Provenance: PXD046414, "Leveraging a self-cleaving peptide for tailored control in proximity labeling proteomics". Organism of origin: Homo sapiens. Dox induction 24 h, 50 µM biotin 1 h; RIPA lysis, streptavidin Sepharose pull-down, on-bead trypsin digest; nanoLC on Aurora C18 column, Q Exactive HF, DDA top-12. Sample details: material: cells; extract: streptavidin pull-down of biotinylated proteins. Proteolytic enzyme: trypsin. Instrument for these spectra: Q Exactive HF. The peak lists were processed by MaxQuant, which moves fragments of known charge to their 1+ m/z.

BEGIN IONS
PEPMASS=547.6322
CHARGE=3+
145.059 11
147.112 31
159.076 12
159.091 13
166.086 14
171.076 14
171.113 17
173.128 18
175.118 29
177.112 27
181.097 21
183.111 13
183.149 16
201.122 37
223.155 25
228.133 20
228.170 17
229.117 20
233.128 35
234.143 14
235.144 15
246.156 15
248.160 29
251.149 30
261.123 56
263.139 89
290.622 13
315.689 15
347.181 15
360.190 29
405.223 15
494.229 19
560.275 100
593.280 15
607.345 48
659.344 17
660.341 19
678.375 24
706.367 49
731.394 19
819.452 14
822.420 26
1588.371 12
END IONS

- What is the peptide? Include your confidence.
  GPLHGMLINTPYVTK (confidence 99%)

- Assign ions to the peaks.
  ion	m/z
y1	147.112
y2	248.160
internal PYV	360.190
b4	405.223
b6	593.280
y5	607.345
a7	678.375
b7	706.367
b8	819.452
y7	822.420

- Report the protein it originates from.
  Acetyl-CoA carboxylase 1 (ACACA, Q13085), residues 1566 to 1580.

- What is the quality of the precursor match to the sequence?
  The m/z should be 547.6325 in theory, so the error is -0.5 ppm.